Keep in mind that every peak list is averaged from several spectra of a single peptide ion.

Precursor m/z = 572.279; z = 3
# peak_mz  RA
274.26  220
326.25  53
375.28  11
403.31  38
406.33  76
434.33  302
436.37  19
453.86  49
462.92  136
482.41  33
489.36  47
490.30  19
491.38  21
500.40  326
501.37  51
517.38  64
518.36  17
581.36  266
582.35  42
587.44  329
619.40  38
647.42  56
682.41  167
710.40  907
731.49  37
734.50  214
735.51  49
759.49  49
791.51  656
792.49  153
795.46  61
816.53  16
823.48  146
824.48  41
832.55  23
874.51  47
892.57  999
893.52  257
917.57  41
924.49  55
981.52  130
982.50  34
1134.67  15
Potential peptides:
1) RGGYM(+15.99)EITGFSPEVR, 99%
PTMs: oxidation on M5
Elemental formula: C74H115N21O24S
Calculated monoisotopic mass: 1713.8145 Da
Matched intensity: 91%
Cleavages seen: 10 of 14
Annotation:
mz,ion
274.26,y2
403.31,y3
500.40,y4
587.44,y5
734.50,y6
791.51,y7
892.57,y8
1134.67,y10
434.33,b4
581.36,b5
710.40,b6
823.48,b7
924.49,b8
462.92,b8^2
981.52,b9
491.38,b9^2
874.51,y8-18
453.86,b8-18^2
406.33,a4
682.41,a6
501.37,y4 isotope
582.35,b5 isotope
735.51,y6 isotope
792.49,y7 isotope
824.48,b7 isotope
893.52,y8 isotope
982.50,b9 isotope

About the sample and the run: The analysed material came from Zea mays. Fragmentation: HCD. Fragment masses are of low resolution, good to about 0.5 m/z.